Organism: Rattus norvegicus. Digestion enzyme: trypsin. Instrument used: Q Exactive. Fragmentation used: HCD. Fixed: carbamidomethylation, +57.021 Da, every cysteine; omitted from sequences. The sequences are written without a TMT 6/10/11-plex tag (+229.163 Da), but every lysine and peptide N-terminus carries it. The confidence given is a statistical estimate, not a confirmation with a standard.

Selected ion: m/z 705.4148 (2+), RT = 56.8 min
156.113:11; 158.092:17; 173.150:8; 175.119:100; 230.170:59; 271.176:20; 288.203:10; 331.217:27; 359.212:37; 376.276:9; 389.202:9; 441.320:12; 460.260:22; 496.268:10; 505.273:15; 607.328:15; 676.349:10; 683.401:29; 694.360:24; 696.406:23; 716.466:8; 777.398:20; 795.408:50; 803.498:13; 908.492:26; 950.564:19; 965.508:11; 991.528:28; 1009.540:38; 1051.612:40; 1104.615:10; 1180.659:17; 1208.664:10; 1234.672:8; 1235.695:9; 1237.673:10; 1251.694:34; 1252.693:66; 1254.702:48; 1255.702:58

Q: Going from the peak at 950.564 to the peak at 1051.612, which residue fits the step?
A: For a gap of 101.048, the match is threonine (T), with residue mass 101.048.

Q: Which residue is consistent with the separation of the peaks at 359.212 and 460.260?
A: The spacing comes out at 101.048. That corresponds to threonine (T), residue mass 101.048.

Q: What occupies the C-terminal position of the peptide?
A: Arginine, R.

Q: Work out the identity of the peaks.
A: y1-NH3 (158.092) | y1 (175.119) | cleaved tag (230.170) | y2-NH3 (271.176) | y2 (288.203) | a1 (331.217) | b1 (359.212) | b2 (460.260) | b3 (607.328) | b4-H2O (676.349) | b4 (694.360) | p-H2O(2+) (696.406) | y6 (716.466) | b5-H2O (777.398) | b5 (795.408) | y7 (803.498) | b6 (908.492) | y8 (950.564) | b7-H2O (991.528) | b7 (1009.540) | y9 (1051.612) | b8-H2O (1104.615)

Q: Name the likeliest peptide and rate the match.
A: ETFSTLTLLR (firm)

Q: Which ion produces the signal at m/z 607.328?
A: For m/z 607.328, the assignment is b3: the first 3 residues (ETF), charge 1+.